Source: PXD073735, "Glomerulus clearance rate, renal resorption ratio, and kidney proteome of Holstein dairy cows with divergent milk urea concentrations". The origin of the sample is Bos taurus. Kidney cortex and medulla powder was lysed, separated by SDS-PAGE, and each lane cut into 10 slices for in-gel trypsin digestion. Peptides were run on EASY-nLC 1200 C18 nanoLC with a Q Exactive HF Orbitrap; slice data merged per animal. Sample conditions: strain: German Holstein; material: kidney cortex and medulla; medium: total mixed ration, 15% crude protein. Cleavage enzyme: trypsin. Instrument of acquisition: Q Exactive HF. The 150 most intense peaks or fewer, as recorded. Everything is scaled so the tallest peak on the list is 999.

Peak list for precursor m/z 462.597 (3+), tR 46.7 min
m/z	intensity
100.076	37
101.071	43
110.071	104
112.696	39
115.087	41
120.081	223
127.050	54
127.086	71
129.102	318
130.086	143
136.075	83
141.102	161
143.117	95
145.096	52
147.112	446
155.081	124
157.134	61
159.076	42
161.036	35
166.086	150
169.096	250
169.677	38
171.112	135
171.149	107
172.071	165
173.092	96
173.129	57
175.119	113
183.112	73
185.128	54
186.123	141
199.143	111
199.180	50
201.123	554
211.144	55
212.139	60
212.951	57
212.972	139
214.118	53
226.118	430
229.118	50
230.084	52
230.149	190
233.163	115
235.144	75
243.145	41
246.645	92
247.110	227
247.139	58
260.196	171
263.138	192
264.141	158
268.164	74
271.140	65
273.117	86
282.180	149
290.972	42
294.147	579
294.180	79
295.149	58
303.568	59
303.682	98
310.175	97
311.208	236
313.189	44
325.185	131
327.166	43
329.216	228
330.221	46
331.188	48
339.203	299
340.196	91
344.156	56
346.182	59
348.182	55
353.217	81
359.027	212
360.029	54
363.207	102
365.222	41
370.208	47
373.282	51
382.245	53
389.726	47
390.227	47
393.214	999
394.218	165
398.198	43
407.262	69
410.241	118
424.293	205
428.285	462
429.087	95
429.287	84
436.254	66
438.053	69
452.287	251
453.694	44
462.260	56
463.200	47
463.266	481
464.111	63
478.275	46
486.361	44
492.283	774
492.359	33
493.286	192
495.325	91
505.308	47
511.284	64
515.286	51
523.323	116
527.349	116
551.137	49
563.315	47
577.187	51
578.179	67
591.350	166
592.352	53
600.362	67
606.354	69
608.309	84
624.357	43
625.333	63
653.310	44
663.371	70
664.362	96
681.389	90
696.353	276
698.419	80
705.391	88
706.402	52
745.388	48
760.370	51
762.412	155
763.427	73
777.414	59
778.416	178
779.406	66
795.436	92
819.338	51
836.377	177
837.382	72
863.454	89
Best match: LGPALATGNVVVM(+15.99)K
Posterior probability: 99%
Molecular formula: C61H108N16O18S
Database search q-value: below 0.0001
Protein match: Aldehyde dehydrogenase, mitochondrial (ALDH2, P20000)
Position in protein: 199-212
Measured neutral mass: 1384.769 Da
Order not shown by the fragments: L1-G2
Explained peaks:
- y1 +K, 147.112
- y2 +M(+15.99), 294.147
- y3 +V, 393.214
- y4 +V, 492.283
- y4^2, 246.645
- y5 +V, 591.350
- y6 +N, 705.391
- y7 +G, 762.412
- y8 +T, 863.454
- b2 +LG, 171.112
- b3 +P, 268.164
- b4 +A, 339.203
- b5 +L, 452.287
- b6 +A, 523.323
- b8 +TG, 681.389
- b9 +N, 795.436
- y1-18, 129.102
- y1-17, 130.086
- y2-64, 230.149
- y3-64, 329.216
- y4-64, 428.285
- y5-64, 527.349
- y7-64, 698.419
- y7-17, 745.388
- y10-18^2, 515.286
- b6-18, 505.308
- b7-18, 606.354
- b8-18, 663.371
- b9-18, 777.414
- b9-17, 778.416
- a2, 143.117
- a4, 311.208
- a5, 424.293
- a6, 495.325
- internal GPA, 226.118
- internal GNV, 271.140
- internal TGN, 273.117
- internal PAL, 282.180
- internal NVV, 313.189
- internal ATGN, 344.156
- internal PALA, 353.217
- internal GNVV, 370.208
- internal PALATG, 511.284
- y2 M+1, 295.149
- y3-64 M+1, 330.221
- y3 M+1, 394.218
- y4-64 M+1, 429.287
- y4 M+1, 493.286
- y5 M+1, 592.352